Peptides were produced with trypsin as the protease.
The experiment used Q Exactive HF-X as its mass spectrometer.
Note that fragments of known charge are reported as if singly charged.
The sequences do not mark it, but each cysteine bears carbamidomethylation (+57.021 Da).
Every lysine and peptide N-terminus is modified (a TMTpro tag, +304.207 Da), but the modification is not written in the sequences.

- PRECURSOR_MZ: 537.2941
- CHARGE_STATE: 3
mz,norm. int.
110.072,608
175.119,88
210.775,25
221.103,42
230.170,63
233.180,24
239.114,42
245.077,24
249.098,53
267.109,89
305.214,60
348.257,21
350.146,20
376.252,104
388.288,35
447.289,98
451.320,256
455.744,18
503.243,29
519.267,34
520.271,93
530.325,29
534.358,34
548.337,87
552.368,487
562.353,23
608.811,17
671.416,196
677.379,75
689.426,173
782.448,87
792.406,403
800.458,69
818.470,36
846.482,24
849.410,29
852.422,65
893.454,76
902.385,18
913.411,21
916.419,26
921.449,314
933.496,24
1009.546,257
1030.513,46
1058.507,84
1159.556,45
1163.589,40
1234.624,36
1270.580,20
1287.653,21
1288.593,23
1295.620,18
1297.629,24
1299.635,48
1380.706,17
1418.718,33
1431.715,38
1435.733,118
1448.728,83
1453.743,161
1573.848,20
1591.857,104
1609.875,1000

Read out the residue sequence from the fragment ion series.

The neutral mass calculated from the precursor m/z 537.2941 and charge 3+ is 1608.860 Da.

With water plus a proton (19.018) as the starting point, the y ladder from the C-terminus reads:
y1 451.320: +432.302 = K(+304.21)
y2 552.368: +101.048 = T
y3 689.426: +137.058 = H
y4 818.470: +129.044 = E
y5 933.496: +115.026 = D
y7 1163.589: +230.093 = a gap that could be E + T, or M + V
y8 1234.624: +71.035 = A
From the last y ion up to MH+: 375.24 = A with the terminal +304.21

b ladder, starting at 1.007 for a proton, read from the N-terminus:
b1 376.252: +375.245 = A with the terminal +304.21
b2 447.289: +71.037 = A
b3 548.337: +101.048 = T
b4 677.379: +129.042 = E
b5 792.406: +115.027 = D
b6 921.449: +129.043 = E
b7 1058.507: +137.058 = H
b8 1159.556: +101.049 = T
Last b -> MH+ - H2O (whole peptide): 432.30 = K(+304.21)

The match is AATEDEHTK (calculated mass 1608.860 Da).

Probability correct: 0.99
What each peak is:
m/z 110.07: H immonium
m/z 221.10: internal HT-H2O
m/z 239.11: internal HT
m/z 245.08: internal ED
m/z 249.10: internal EH-H2O
m/z 267.11: internal EH
m/z 305.21: whole tag
m/z 348.26: a_1
m/z 376.25: b_1
m/z 447.29: b_2
m/z 451.32: y_1
m/z 530.33: b_3-H2O
m/z 534.36: y_2-H2O
m/z 548.34: b_3
m/z 552.37: y_2
m/z 608.81: y_8-H2O++
m/z 671.42: y_3-H2O
m/z 677.38: b_4
m/z 689.43: y_3
m/z 792.41: b_5
m/z 800.46: y_4-H2O
m/z 818.47: y_4
m/z 893.45: a_6
m/z 921.45: b_6
m/z 933.50: y_5
m/z 1030.51: a_7
m/z 1058.51: b_7
m/z 1159.56: b_8
m/z 1163.59: y_7
m/z 1234.62: y_8
m/z 1609.88: precursor